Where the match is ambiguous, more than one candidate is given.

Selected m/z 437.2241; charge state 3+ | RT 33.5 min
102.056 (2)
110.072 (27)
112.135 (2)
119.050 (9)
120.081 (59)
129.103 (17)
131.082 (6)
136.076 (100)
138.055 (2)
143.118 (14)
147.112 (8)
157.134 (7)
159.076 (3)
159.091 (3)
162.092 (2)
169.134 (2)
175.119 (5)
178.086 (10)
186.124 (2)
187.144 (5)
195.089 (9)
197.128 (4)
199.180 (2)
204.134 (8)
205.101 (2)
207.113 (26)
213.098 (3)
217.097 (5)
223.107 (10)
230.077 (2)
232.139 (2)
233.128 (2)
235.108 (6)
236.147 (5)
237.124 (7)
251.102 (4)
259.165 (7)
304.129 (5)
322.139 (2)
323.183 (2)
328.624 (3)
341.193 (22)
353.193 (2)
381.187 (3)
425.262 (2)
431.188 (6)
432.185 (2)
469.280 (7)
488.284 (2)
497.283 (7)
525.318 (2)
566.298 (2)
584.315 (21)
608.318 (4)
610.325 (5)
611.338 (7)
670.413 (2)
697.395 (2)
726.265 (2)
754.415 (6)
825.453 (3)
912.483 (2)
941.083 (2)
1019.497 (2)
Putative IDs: {"YSFSAGISGVHGK": 0.99}
Molecular formula: C59H88N16O18 | Precursor mass error: +3.2 ppm | Protein: UDP-N-acetylmuramate--L-alanine ligase (murC, S5ZV68) | Position in protein: 114-126 | Precursor neutral mass: 1308.650 Da | Order not fixed by the main ion series: Y1-S2, G9-V10
Matched peaks: imm(H) = 110.072 | imm(F) = 120.081 | y1-H2O = 129.103 | internal SA-CO = 131.082 | imm(Y) = 136.076 | y1 = 147.112 | internal SA = 159.076 | y2-H2O = 186.124 | internal HG = 195.089 | y2 = 204.134 | internal SF-CO = 207.113 | internal SF-H2O = 217.097 | a2 = 223.107 | internal SF = 235.108 | b2 = 251.102 | internal SFS-H2O = 304.129 | internal SFS = 322.139 | y3-H2O = 323.183 | y3 = 341.193 | internal SGVH = 381.187 | y5 = 497.283 | y6-H2O = 566.298 | y6 = 584.315 | y7 = 697.395 | y8 = 754.415 | y9 = 825.453 | y10 = 912.483

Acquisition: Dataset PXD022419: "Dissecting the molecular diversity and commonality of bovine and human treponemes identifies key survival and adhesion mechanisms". Experimental condition: organism: Treponema pedis; material: cell pellet. Enzymatic digestion was performed using trypsin. Instrument used: Q Exactive.